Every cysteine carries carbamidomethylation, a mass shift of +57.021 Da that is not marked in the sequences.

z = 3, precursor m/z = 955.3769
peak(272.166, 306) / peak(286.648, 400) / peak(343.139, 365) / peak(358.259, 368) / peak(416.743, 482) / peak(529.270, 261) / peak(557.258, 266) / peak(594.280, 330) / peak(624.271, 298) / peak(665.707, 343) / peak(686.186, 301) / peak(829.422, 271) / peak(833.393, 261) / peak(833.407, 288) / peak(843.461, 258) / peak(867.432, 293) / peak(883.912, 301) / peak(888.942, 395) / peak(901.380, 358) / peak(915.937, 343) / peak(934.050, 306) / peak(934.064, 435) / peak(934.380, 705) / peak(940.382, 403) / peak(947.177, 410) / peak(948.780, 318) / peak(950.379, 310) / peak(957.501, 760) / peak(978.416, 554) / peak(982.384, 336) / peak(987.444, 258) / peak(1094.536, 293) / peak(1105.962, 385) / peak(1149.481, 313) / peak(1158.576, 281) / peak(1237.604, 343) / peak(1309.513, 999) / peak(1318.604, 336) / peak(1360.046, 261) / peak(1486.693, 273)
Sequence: M(ox)VCCSAWSEDHPVCNLFTCGFDR 0.60
Ion assignments: p-64^3 at 934.05, p-64^3 iso1 at 934.38, b18^2 at 1105.96, y19^2 at 1149.48, y21^2 at 1309.51

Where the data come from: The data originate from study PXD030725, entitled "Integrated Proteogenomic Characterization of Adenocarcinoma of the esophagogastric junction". Organism: Homo sapiens. Experimental condition: material: esophagogastric junction tissue. The sample was digested using trypsin. Acquisition was done on autoflex.